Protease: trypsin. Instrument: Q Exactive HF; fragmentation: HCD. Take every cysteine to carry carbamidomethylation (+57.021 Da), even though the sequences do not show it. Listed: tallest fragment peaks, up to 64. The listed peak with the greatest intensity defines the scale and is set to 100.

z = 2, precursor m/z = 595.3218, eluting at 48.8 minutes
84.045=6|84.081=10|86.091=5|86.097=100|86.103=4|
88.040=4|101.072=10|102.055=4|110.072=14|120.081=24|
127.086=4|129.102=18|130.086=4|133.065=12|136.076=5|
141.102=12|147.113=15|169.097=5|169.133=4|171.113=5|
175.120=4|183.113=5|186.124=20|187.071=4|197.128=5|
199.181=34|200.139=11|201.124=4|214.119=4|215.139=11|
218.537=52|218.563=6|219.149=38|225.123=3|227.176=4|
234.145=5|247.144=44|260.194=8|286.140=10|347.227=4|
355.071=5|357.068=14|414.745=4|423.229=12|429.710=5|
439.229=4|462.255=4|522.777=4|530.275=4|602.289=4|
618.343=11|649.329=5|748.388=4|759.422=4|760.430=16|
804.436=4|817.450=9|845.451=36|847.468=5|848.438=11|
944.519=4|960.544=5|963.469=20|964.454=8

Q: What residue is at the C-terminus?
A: It is lysine (K).

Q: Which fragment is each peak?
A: y1 (147.113); y2 (234.145); y3 (347.227); y4 (462.255); y6 (618.343); y8 (848.438); y9 (963.469); b2 (227.176); y1-18 (129.102); y1-17 (130.086); a2 (199.181); int(EGV) (286.140); imm. E-18 (84.045); imm. K-17 (84.081); imm. L/I (86.097); imm. D (88.040); imm. E (102.055)

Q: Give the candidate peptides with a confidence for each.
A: LLDTEGVDISK
Match probability: 0.99
Could also be: none